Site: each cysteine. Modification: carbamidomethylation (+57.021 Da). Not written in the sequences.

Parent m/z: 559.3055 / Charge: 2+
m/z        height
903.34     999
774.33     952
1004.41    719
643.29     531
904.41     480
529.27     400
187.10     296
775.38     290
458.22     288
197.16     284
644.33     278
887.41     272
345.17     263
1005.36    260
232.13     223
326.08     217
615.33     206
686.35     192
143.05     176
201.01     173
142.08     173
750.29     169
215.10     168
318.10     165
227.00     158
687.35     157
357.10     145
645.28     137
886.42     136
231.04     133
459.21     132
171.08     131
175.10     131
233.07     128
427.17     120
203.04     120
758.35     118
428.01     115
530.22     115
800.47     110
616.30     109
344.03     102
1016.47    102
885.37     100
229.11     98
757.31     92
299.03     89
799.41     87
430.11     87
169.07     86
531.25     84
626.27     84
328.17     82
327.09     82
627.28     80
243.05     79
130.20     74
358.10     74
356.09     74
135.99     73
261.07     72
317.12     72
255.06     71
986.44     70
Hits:
* ITEMNALLGR (99%)
Modified residues: none
Elemental formula: C47H84N14O15S
Precursor mass error: +0.3 ppm
Explained intensity: 59%
Cleavages seen: 9 of 9
Source protein: DegT/DnrJ/EryC1/StrS aminotransferase (Tery_4955, Q10V55)
Species: Trichodesmium erythraeum
Neutral mass: 1116.596 Da
Order taken from the database: none
Interpreted peaks:
m/z 175.10: y1+
m/z 187.10: a2+
m/z 215.10: b2+
m/z 232.13: y2+
m/z 326.08: b3-H2O+
m/z 344.03: b3+
m/z 345.17: y3+
m/z 458.22: y4+
m/z 529.27: y5+
m/z 530.22: y5+ isotope
m/z 626.27: y6-NH3+
m/z 643.29: y6+
m/z 644.33: y6+ isotope
m/z 757.31: y7-NH3+
m/z 774.33: y7+
m/z 775.38: y7+ isotope
m/z 885.37: y8-H2O+
m/z 886.42: b8+
m/z 903.34: y8+
m/z 904.41: y8+ isotope
m/z 986.44: y9-H2O+
m/z 1004.41: y9+
m/z 1005.36: y9+ isotope

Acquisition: Taxon: Trichodesmium erythraeum IMS101. The sample: strain: IMS101. Protease used: trypsin. Mass spectrometer: Orbitrap Fusion. Fragment masses are of low resolution, good to about 0.5 m/z.